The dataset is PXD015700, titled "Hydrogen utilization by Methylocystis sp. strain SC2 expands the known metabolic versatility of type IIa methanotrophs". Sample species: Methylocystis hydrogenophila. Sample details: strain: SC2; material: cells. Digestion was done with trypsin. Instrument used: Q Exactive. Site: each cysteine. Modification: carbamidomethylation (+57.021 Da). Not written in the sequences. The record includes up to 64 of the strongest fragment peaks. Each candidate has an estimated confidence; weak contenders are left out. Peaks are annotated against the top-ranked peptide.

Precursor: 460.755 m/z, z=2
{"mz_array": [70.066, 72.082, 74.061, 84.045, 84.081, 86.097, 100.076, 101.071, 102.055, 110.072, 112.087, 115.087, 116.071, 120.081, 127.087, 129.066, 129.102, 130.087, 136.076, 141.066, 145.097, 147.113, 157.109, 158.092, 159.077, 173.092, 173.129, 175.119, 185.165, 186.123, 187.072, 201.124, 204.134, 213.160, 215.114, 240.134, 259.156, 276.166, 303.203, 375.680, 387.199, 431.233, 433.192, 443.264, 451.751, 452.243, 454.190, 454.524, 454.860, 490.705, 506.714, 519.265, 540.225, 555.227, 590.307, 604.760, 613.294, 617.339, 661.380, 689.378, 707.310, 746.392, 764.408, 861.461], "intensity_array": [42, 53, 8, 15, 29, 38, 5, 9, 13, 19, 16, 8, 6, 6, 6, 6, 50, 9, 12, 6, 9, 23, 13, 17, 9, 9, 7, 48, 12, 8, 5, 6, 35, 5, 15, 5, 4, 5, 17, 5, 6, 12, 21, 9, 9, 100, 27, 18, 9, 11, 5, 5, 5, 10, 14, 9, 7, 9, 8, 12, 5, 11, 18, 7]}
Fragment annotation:
| m/z | ion |
|---|---|
| 72.082 | imm. V |
| 84.045 | imm. Q-NH3 |
| 101.071 | imm. Q |
| 112.087 | imm. R-NH3 |
| 120.081 | imm. F |
| 157.109 | y1-H2O |
| 158.092 | y1-NH3 |
| 175.119 | y1 |
| 215.114 | y2-NH3 |
| 451.751 | precursor-H2O 2+ |
| 452.243 | precursor-NH3 2+ |
| 519.265 | b4 |
| 590.307 | b5 |
| 617.339 | y6 |
| 661.380 | a6 |
| 689.378 | b6 |
| 746.392 | b7 |
| 764.408 | y7 |
Top candidate: RFSQAVGR
Match probability: 99%
Mods: none | Formula: C39H65N15O11 | Calculated mass: 919.4988 Da | Backbone bonds with an ion: 6 of 7 | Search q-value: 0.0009 | Observed mass: 919.495 Da